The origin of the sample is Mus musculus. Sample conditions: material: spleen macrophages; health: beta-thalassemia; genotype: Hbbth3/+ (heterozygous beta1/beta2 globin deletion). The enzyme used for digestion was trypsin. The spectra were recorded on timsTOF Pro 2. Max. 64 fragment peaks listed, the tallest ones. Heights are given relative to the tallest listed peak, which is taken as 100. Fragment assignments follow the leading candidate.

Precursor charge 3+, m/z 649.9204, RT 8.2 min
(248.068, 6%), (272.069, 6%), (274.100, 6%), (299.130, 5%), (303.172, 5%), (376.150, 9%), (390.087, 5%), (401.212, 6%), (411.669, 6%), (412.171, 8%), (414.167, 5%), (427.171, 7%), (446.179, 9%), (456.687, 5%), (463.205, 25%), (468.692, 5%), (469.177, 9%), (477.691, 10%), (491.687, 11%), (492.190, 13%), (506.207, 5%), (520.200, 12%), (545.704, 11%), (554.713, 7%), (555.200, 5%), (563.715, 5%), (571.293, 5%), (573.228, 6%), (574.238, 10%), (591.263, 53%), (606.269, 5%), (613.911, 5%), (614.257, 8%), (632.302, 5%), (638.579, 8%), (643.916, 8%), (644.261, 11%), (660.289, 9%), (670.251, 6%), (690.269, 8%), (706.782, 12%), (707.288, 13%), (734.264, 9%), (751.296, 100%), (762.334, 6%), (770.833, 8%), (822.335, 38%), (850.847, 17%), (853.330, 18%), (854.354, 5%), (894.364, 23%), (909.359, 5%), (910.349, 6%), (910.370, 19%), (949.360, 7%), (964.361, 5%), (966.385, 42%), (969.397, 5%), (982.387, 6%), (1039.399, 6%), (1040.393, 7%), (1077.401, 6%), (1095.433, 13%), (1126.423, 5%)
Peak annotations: b2 at 248.068; EGS internal at 274.100; y2 at 303.172; y5(2+) at 376.150; b3-H2O at 390.087; y6(2+) at 411.669; b7(2+) at 427.171; y3-NH3 at 446.179; y3 at 463.205; b8(2+) at 491.687; b8(2+) iso1 at 492.190; b9(2+) at 520.200; b10-H2O(2+) at 554.713; b10-NH3(2+) at 555.200; b10(2+) at 563.715; y4-NH3 at 574.238; y4 at 591.263; precursor-H2O(3+) at 643.916; b12-H2O(2+) at 670.251; b6 at 690.269; y12(2+) at 706.782; y12(2+) iso1 at 707.288; y5-NH3 at 734.264; y5 at 751.296; y13(2+) at 770.833; y6 at 822.335; y14(2+) at 850.847; b7 at 853.330; y15(2+) at 894.364; y7 at 909.359; y8-NH3 at 949.360; b8-H2O at 964.361; y8 at 966.385; b8 at 982.387; b9 at 1039.399; b9 iso1 at 1040.393; y9-H2O at 1077.401; y9 at 1095.433; b10 at 1126.423
Proposed peptide: C(cam)SC(cam)KPGYEGSAC(cam)QC(cam)QR
Confidence: almost certain, 99%
Alternative assignments: none
Modifications: carbamidomethylation on C1, carbamidomethylation on C3, carbamidomethylation on C12 and carbamidomethylation on C14
Molecular formula: C74H118N26O28S4
Theoretical neutral mass: 1946.7492 Da
Error: -5.0 ppm
Share of listed intensity explained: 76%
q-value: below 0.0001
Species: Mus musculus
Neutral mass: 1946.739 Da